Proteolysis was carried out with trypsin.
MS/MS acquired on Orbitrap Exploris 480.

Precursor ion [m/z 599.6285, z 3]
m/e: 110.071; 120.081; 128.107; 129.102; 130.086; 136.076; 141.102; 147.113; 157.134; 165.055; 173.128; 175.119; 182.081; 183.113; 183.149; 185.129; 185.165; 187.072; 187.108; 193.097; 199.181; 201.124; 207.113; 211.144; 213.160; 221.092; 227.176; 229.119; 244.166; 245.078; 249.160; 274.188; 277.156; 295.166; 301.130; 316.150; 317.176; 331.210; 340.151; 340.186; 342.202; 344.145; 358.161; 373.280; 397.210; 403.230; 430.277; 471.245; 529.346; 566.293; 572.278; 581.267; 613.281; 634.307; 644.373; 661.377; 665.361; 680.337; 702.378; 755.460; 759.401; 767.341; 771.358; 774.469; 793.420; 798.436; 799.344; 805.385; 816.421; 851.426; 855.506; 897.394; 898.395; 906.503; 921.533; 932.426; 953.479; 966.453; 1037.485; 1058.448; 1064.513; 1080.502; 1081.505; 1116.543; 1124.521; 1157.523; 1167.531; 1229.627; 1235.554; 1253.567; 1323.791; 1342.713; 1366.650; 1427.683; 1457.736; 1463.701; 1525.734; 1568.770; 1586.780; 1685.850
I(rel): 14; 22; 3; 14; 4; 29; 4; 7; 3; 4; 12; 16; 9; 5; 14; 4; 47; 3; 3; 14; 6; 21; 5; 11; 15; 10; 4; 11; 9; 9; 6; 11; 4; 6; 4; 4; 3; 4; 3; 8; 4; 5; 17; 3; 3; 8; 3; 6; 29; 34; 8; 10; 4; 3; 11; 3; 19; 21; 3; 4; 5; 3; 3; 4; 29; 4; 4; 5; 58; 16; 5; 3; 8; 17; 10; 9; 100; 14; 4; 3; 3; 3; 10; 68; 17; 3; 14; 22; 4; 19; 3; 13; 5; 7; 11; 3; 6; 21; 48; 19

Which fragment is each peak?
175.119 = y1 +R, 274.188 = y2 +V, 403.230 = y3 +E, 566.293 = y4 +Y, 665.361 = y5 +V, 851.426 = y7 +GE, 966.453 = y8 +D, 1037.485 = y9 +A, 1124.521 = y10 +S, 1253.567 = y11 +E, 1366.650 = y12 +L, 1463.701 = y13 +P, 221.092 = b2 +GY, 1235.554 = y11-H2O, 193.097 = a2, 136.076 = Imm-Y

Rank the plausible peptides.
GYIPLESADGEVYEVR
Certainty: very high, 99%

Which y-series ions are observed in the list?
y1, y2, y3, y4, y5, y7, y8, y9, y10, y11, y12 and y13.